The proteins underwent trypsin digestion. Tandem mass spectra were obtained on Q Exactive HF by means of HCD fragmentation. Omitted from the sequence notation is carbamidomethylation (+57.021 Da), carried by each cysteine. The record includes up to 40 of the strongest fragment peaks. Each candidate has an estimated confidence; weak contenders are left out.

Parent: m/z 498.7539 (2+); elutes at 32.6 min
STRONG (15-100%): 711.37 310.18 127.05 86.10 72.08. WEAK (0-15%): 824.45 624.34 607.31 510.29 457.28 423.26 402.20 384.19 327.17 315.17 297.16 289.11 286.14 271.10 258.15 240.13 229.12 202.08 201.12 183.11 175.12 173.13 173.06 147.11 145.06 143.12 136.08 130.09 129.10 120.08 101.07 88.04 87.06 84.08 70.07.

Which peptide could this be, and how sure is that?
GDLSNSLYK
Match probability: 0.99

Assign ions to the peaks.
imm. K-NH3	84.08
imm. L/I	86.10
imm. N	87.06
imm. D	88.04
y1-H2O	129.10
y1-NH3	130.09
imm. Y	136.08
a2	145.06
y1	147.11
b2	173.06
internal LS-CO	173.13
internal LS-H2O	183.11
internal LS	201.12
internal SN	202.08
internal DL	229.12
a3	258.15
internal SNS-H2O	271.10
b3	286.14
internal SNS	289.11
internal LSN-H2O	297.16
y2	310.18
internal LSN	315.17
internal LSNS	402.20
y3	423.26
y4	510.29
y5-NH3	607.31
y5	624.34
y6	711.37
y7	824.45

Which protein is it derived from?
Nebulette (NEBL, A0A8D1UAW1), residues 95 to 103; the same sequence is also encoded elsewhere (other genes: 18).